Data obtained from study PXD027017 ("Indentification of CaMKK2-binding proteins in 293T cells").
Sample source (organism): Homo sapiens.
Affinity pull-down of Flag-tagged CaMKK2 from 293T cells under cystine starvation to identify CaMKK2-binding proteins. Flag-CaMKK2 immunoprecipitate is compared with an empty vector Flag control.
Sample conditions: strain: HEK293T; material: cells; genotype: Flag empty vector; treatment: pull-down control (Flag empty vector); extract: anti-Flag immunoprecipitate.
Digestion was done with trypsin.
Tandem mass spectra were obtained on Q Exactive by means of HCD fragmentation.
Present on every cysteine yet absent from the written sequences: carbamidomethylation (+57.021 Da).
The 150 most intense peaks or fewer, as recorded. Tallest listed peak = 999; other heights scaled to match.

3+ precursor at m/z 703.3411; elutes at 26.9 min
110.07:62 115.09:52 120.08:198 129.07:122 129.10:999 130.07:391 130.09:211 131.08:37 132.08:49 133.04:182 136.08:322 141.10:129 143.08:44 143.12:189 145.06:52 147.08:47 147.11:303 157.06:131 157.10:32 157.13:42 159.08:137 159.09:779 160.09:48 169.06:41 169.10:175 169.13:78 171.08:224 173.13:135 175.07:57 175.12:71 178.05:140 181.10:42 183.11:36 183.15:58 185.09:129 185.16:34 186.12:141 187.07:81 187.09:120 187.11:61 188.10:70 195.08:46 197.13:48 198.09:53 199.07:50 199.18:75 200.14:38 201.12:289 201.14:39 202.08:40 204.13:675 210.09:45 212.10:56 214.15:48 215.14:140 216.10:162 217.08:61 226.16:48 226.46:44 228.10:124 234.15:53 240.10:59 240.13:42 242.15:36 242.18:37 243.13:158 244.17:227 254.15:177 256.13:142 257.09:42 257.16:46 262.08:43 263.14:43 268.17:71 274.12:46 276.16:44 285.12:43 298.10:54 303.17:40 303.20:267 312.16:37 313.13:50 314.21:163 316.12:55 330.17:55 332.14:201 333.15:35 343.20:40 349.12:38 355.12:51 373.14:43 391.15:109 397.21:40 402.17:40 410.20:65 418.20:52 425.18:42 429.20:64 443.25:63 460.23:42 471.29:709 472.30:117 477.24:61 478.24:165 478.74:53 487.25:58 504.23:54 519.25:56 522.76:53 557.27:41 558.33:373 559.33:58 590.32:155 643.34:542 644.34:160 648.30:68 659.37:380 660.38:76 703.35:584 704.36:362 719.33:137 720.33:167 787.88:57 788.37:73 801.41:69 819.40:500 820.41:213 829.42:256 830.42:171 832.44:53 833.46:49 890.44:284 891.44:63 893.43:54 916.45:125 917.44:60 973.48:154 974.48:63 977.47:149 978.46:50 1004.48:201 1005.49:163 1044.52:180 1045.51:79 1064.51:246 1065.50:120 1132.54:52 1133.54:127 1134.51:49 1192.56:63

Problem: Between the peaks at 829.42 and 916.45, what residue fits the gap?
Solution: Observed difference: 87.03. Matching residue: serine (S). Residue mass: 87.03.

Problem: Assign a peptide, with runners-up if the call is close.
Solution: KSSSGPVWSGASSACTSPAVGK
Certainty: almost certain

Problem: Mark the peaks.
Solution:
y1 +K: 147.11
y2 +G: 204.13
y3 +V: 303.20
y5 +PA: 471.29
y6 +S: 558.33
y7 +T: 659.37
y8 +C: 819.40
y8(2+): 410.20
y9 +A: 890.44
y10 +S: 977.47
y11 +S: 1064.51
y13 +GA: 1192.56
b7: 643.34
b8 +W: 829.42
b9 +S: 916.45
b10 +G: 973.48
b10(2+): 487.25
b11 +A: 1044.52
b11(2+): 522.76
y1-H2O: 129.10
y1-NH3: 130.09
y2-H2O: 186.12
y2-NH3: 187.11
y8-H2O: 801.41
b3-H2O(2+): 143.08
b4-NH3(2+): 187.09
b5-H2O: 429.20
b10-H2O(2+): 478.24
b12-H2O(2+): 557.27
int. GA: 129.07
int. AS-CO: 131.08
int. PA-CO: 141.10
int. SG: 145.06
int. SS-CO: 147.08
int. SS-H2O: 157.06
int. VG: 157.10
int. AS: 159.08
int. PA: 169.10
int. PV-CO: 169.13
int. SS: 175.07
int. SP: 185.09
int. PV: 197.13
int. SGA-H2O: 198.09
int. SGA: 216.10
int. GPV: 254.15
int. SPA: 256.13
int. CT: 262.08
int. PAV: 268.17
int. WS: 274.12
int. CTS: 349.12
int. WSGA: 402.17
Imm-C(cam): 133.04
Imm-W: 159.09
Imm-W+i: 160.09
y5+i: 472.30
b10-H2O(2+)+i: 478.74
y6+i: 559.33
b7+i: 644.34
y7+i: 660.38
y8+i: 820.41
b8+i: 830.42
y9+i: 891.44
b10+i: 974.48

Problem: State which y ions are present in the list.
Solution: y1, y2, y3, y5, y6, y7, y8, y9, y10, y11 and y13.

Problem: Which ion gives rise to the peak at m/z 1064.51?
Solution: That peak, m/z 1064.51, is y11: the last 11 residues (SSACTSPAVGK), charge 1+.

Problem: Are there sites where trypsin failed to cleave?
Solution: Cleavage did not occur after K1; the total is 1.